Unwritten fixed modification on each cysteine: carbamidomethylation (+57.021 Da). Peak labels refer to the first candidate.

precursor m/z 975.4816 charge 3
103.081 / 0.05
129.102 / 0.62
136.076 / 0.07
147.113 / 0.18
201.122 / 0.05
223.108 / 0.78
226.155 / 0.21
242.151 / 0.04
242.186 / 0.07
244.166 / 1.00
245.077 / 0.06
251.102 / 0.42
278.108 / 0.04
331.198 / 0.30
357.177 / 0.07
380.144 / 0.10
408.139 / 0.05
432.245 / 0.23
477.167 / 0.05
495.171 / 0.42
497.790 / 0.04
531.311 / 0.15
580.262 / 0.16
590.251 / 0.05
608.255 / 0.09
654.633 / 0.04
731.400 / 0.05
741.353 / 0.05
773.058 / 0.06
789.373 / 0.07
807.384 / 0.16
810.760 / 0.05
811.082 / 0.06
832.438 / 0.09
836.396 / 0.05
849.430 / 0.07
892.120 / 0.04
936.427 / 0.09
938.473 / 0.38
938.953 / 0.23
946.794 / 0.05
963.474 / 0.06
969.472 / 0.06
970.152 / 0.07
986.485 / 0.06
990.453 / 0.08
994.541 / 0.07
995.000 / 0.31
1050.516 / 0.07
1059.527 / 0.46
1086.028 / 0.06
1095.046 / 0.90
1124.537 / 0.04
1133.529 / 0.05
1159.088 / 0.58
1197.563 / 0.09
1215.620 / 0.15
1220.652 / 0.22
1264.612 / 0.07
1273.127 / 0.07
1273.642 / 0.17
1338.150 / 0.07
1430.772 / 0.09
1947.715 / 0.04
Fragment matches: 147.113 [y1 +K] | 244.166 [y2 +P] | 331.198 [y3 +S] | 432.245 [y4 +T] | 531.311 [y5 +V] | 731.400 [y7 +AE] | 832.438 [y8 +T] | 938.473 [y17 2+] | 995.000 [y18 2+ +L] | 1059.527 [y19 2+ +E] | 1095.046 [y20 2+ +A] | 1159.088 [y21 2+ +K] | 1215.620 [y22 2+ +L] | 892.120 [y24 3+ +ED] | 251.102 [b2 +SY] | 380.144 [b3 +E] | 495.171 [b4 +D] | 608.255 [b5 +L] | 807.384 [b7 +KA] | 936.427 [b8 +E] | 990.453 [b17 2+] | 1197.563 [b21 2+] | 129.102 [y1-H2O] | 226.155 [y2-H2O] | 986.485 [y18-NH3 2+] | 1050.516 [y19-H2O 2+] | 1086.028 [y20-H2O 2+] | 477.167 [b4-H2O] | 590.251 [b5-H2O] | 789.373 [b7-H2O] | 1124.537 [b20-NH3 2+] | 223.108 [a2] | 580.262 [a5] | 969.472 [prec-H2O 3+] | 201.122 [int VT] | 242.151 [int QI] | 242.186 [int LK] | 245.077 [int ED] | 408.139 [int YED] | 136.076 [imm Y]
Match: SYEDLKAELGNSRDWSQITAEVTSPK, confident, 99%
Mods: none
Calculated mass: 2923.4199 Da
Share of listed intensity explained: 83%
From protein: Villin-1 (VIL1, P09327)
Protein positions: 724-749
Organism: Homo sapiens
Measured neutral mass: 2923.423 Da
Stretches of unproven order: S1-Y2, G10-Q17, A20-E21

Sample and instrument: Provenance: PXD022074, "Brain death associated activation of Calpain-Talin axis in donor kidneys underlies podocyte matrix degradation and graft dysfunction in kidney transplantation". Source organism: Homo sapiens. Biopsies homogenised in RIPA with inhibitors; pools of five per outcome separated by SDS-PAGE, lanes cut into horizontal slices, in-gel reduction, alkylation and trypsin digestion; nano-UHPLC-MS/MS on Q Exactive HF, label-free. Sample conditions: run type: fraction series; material: kidney cortex biopsy, pooled; fraction: gel slice 08. Digested with trypsin. Data were collected on Q Exactive HF.